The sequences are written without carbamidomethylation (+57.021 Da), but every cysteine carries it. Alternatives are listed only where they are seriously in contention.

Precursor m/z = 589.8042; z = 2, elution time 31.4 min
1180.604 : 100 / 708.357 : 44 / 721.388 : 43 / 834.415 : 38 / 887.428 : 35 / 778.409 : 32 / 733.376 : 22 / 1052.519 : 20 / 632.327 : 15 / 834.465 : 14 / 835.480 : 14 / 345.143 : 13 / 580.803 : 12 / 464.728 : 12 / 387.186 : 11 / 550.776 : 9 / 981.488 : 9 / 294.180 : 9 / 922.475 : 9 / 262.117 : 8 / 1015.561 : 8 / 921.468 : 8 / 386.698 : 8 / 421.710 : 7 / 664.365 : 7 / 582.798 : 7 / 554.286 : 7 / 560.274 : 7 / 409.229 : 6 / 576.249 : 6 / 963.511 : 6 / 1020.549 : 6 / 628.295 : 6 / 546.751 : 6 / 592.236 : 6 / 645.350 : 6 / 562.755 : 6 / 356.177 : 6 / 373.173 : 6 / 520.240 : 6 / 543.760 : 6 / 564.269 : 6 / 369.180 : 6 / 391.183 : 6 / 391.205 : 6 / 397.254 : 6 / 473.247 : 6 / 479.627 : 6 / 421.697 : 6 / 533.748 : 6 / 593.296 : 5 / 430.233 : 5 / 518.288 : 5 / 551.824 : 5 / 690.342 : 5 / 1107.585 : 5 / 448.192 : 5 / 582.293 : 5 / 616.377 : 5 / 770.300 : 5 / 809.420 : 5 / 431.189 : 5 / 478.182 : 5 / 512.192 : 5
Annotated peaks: [(664.37, "y6"), (721.39, "y7"), (834.47, "y8"), (963.51, "y9"), (1020.55, "y10"), (1107.59, "y11"), (554.29, "y11 2+"), (345.14, "b4"), (409.23, "y8-NH3 2+"), (473.25, "y9-H2O 2+"), (580.80, "p-H2O 2+")]
Putative peptide: ASGELGSPYAVK, probability 99%
Modifications: none
Error: -3.4 ppm
Share of listed intensity explained: 17%
Bond coverage: 6 of 11
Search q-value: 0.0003
Neutral mass: 1177.594 Da
Stretches of unproven order: S7-K12

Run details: In terms of species, the sample is from Flavobacterium johnsoniae. The sample: medium: CYE medium. The digesting enzyme was trypsin. Instrument: timsTOF Pro.